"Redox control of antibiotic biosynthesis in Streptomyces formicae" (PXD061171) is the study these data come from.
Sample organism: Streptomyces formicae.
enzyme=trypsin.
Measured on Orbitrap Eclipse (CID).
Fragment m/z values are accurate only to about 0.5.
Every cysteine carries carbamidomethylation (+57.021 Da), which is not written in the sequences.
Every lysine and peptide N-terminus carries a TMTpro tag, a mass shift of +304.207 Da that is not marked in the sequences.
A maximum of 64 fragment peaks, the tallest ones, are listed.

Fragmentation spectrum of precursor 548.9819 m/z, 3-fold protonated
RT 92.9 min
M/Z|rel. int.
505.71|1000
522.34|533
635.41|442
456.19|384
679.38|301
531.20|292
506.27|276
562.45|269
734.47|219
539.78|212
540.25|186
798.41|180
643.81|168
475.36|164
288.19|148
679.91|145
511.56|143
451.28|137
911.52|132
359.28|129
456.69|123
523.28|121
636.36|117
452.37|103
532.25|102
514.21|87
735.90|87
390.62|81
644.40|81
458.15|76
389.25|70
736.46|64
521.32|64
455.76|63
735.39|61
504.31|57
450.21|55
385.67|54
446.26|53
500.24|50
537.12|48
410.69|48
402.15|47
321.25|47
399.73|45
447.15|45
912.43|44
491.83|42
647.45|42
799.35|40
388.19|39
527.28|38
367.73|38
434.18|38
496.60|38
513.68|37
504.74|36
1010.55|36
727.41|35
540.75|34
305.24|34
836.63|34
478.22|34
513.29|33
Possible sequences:
1. YDGSALVLYALR (0.99)
PTMs: only the fixed ones
Chemical formula: C70[13C]7H122N16[15N]2O21
Monoisotopic mass: 1643.9207 Da
Precursor error: +1.9 ppm
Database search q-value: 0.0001
Residues the ladder does not order: Y1-S4
Annotated peaks: 288.19 (y2+), 359.28 (y3+), 522.34 (y4+), 635.41 (y5+), 734.47 (y6+), 367.73 (y6++), 727.41 (b4+), 798.41 (b5+), 911.52 (b6+), 456.19 (b6++), 1010.55 (b7+), 505.71 (b7++), 562.45 (b8++), 643.81 (b9++), 679.38 (b10++), 735.90 (b11++), 504.31 (y4-H2O+), 523.28 (y4+ isotope), 636.36 (y5+ isotope), 735.39 (y6+ isotope), 799.35 (b5+ isotope), 912.43 (b6+ isotope)